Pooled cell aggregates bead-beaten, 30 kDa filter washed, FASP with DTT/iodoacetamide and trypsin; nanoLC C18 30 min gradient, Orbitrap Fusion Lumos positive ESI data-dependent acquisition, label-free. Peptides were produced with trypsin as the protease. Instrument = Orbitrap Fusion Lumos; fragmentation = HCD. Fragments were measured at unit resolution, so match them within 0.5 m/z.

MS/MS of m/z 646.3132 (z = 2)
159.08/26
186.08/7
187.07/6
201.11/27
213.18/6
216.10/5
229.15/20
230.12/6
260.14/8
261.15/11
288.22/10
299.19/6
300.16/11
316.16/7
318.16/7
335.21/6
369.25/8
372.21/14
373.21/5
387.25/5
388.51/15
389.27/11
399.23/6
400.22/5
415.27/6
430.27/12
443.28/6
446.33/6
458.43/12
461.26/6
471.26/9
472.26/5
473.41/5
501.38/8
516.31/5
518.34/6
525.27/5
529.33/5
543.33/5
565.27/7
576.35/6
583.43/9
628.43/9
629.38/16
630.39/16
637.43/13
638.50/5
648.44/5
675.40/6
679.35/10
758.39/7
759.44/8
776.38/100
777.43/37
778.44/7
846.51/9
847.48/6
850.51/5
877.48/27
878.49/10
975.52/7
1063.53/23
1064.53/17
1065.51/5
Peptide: VEWTPNTETSK
Estimated probability: 99%
Could also be: none found
Formula: C56H86N14O21 | Monoisotopic mass: 1290.6092 Da | Cleavages seen: 6 of 10 | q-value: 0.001 | Measured neutral mass: 1290.612 Da
Interpreted peaks:
335.21 → y3
565.27 → y5
679.35 → y6
776.38 → y7
877.48 → y8
1063.53 → y9
229.15 → b2
415.27 → b3
516.31 → b4
216.10 → y2-H2O
318.16 → y3-NH3
446.33 → y4-H2O
758.39 → y7-H2O
759.44 → y7-NH3
430.27 → y8-H2O^2
201.11 → a2
387.25 → a3
637.43 → parent-H2O^2
159.08 → immonium W
777.43 → y7 13C
878.49 → y8 13C
1064.53 → y9 13C